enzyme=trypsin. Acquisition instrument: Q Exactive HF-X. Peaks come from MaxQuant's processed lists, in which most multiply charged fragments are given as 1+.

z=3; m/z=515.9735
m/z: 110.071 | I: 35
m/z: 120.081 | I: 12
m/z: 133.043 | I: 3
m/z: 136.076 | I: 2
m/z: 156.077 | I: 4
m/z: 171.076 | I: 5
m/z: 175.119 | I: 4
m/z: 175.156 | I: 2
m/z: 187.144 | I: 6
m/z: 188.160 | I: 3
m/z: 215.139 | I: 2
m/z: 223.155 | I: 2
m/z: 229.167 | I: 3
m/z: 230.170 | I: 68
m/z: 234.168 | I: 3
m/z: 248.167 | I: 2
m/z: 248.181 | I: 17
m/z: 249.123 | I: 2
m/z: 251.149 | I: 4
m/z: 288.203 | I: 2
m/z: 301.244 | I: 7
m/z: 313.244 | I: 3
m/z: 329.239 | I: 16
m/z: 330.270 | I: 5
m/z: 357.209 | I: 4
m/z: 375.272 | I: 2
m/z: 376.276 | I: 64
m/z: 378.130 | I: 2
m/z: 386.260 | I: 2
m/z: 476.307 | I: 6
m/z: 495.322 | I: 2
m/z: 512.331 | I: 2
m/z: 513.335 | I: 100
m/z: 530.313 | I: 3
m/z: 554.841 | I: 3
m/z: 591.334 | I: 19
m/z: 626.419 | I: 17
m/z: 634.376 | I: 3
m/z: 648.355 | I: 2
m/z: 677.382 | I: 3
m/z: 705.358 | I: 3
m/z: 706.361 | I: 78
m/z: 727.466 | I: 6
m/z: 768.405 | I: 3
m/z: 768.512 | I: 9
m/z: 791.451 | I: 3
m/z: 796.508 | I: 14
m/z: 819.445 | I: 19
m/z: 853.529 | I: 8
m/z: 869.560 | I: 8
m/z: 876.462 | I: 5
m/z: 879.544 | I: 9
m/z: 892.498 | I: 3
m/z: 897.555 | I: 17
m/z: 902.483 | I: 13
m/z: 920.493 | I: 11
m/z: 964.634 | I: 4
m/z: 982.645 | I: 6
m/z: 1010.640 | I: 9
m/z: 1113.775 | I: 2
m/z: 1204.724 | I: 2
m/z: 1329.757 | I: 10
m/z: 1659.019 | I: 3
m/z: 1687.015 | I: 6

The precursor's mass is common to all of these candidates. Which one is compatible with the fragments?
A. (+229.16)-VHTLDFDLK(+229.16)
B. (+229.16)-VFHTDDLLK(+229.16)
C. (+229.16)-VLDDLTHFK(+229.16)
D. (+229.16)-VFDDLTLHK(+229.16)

Choice D ((+229.16)-VFDDLTLHK(+229.16)).

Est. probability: 0.99
Ions assigned: 110.071 (imm H), 120.081 (imm F), 187.144 (LT-CO internal), 215.139 (LT internal), 223.155 (LH-CO internal), 230.170 (cleaved tag), 251.149 (LH internal), 301.244 (a1+), 329.239 (b1+), 376.276 (y1+), 378.130 (FDD internal), 476.307 (b2+), 495.322 (y2-H2O+), 513.335 (y2+), 591.334 (b3+), 626.419 (y3+), 706.361 (b4+), 727.466 (y4+), 791.451 (a5+), 819.445 (b5+), 892.498 (a6+), 902.483 (b6-H2O+), 920.493 (b6+)